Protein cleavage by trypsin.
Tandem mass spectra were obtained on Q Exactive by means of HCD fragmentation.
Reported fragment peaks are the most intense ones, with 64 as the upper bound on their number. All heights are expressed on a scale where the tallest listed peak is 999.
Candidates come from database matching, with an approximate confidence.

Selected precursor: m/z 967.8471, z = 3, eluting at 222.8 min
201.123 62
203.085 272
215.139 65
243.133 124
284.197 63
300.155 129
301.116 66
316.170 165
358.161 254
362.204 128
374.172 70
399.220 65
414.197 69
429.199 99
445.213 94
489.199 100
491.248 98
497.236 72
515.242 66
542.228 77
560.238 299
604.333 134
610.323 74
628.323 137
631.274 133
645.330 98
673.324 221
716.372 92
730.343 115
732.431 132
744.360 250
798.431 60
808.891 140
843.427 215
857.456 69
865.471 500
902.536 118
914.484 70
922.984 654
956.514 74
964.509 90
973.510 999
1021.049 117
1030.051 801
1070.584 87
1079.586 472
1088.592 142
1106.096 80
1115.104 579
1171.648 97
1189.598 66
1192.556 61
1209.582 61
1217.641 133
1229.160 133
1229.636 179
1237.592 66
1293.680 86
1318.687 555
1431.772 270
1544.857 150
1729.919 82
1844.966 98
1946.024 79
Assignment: AMLEDIAVLTN(deam)GQLITEDAGLKLENTK - near certain
Intensity explained: 84%; Bonds covered: 20 of 26
Peak annotations:
973.51  y18²⁺
1030.05  y19²⁺
922.98  y17²⁺
1115.10  y21²⁺
1318.69  y12
865.47  y16²⁺
1079.59  y20²⁺
560.24  b5
203.09  b2
1431.77  y13
358.16  internal-LED
744.36  b7
673.32  b6
843.43  b8
316.17  b3
1544.86  y14
1088.59  y10
604.33  y5
1217.64  y11
1229.16  y23²⁺
732.43  y6
300.16  internal-DIA
362.20  y3
243.13  internal-LE
902.54  y8
1021.05  y19-H2O²⁺
489.20  internal-MLED
429.20  internal-EDIA
645.33  a6
1844.97  y17
491.25  y4
1171.65  y22²⁺
445.21  b4
964.51  y18-H2O²⁺
1070.58  y10-H2O
1293.68  y24²⁺
1106.10  y21-H2O²⁺
1946.02  y18
542.23  b5-H2O
956.51  b9
414.20  internal-N(deam)GQL
301.12  internal-N(deam)GQ
215.14  internal-LT
284.20  internal-IAV